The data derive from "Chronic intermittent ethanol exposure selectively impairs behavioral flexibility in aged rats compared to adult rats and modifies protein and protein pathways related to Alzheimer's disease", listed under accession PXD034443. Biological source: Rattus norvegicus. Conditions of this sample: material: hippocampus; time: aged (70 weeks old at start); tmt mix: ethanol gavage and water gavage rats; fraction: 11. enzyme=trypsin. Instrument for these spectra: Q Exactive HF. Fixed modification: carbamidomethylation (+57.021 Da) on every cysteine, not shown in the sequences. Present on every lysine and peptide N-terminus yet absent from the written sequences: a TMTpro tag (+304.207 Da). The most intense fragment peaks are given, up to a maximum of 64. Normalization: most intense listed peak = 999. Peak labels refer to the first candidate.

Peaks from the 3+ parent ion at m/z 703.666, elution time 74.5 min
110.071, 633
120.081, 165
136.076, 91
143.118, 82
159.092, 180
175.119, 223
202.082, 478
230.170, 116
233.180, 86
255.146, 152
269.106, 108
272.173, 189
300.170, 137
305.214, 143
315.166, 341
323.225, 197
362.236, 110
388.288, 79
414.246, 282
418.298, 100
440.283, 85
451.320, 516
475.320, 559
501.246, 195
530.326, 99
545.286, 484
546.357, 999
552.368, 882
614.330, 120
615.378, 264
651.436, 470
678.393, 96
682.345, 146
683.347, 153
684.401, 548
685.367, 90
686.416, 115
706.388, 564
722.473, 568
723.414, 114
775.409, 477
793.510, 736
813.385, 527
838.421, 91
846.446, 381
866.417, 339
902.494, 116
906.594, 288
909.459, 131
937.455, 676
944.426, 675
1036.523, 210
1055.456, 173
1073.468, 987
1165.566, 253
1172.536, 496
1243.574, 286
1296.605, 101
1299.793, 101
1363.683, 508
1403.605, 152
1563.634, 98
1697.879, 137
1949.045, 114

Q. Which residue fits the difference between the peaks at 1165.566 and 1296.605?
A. For a gap of 131.039, the match is methionine (M), with residue mass 131.040.

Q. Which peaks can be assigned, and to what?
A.
Imm-H	110.071
y1	175.119
y2-17	255.146
int MH	269.106
y2	272.173
cleaved tag	305.214
b1	362.236
y4	414.246
b2	475.320
y5	545.286
b3	546.357
a4	678.393
y6	682.345
b4	706.388
y7	813.385
a5	838.421
b5	866.417
a6	909.459
b6	937.455
y8	944.426
b7	1036.523
y9-18	1055.456
y9	1073.468
b8	1165.566
y10	1172.536
y11	1243.574
b9	1296.605
y12	1403.605
y13	1563.634

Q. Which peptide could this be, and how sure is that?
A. GLACCAVEMMHMAAPR
Probability: 99%

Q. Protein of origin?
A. NADH dehydrogenase [ubiquinone] iron-sulfur protein 7, mitochondrial (Ndufs7, F7ELE5), residues 143 to 158.

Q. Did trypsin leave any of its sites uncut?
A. Missed sites: 0.

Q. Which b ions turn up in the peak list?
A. b1, b2, b3, b4, b5, b6, b7, b8 and b9.